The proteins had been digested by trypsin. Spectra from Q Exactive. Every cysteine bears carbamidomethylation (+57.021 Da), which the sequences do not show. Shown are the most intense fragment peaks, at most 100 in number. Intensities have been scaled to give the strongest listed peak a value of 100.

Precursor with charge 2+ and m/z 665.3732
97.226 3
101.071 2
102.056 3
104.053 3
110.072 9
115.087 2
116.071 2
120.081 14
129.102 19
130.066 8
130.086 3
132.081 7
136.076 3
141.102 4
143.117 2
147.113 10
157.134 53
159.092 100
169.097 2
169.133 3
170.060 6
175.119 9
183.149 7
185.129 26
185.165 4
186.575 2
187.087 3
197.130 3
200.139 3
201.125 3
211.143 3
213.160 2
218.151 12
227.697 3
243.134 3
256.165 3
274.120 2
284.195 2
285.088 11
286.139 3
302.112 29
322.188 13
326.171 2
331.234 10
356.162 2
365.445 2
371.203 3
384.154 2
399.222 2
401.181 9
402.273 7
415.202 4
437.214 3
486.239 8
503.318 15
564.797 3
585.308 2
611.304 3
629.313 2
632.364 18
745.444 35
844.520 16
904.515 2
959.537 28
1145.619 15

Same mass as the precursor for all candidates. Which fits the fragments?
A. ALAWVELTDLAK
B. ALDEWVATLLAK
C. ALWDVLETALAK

ALWDVLETALAK, listed as C. Totals of matched b and y ions: 6 for A, 5 for B and 14 for C.

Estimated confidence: confident
Matched peaks: 102.06 -> imm. E; 129.10 -> y1-18; 130.09 -> y1-17; 147.11 -> y1; 157.13 -> a2; 159.09 -> imm. W; 185.13 -> b2; 185.17 -> VL-28 internal; 200.14 -> y2-18; 201.13 -> y2-17; 213.16 -> VL internal; 218.15 -> y2; 243.13 -> LE internal; 256.17 -> ALA internal; 274.12 -> WD-28 internal; 302.11 -> WD internal; 331.23 -> y3; 371.20 -> b3; 401.18 -> WDV internal; 402.27 -> y4; 486.24 -> b4; 503.32 -> y5; 564.80 -> y10-17(2+); 585.31 -> b5; 632.36 -> y6; 745.44 -> y7; 844.52 -> y8; 959.54 -> y9; 1145.62 -> y10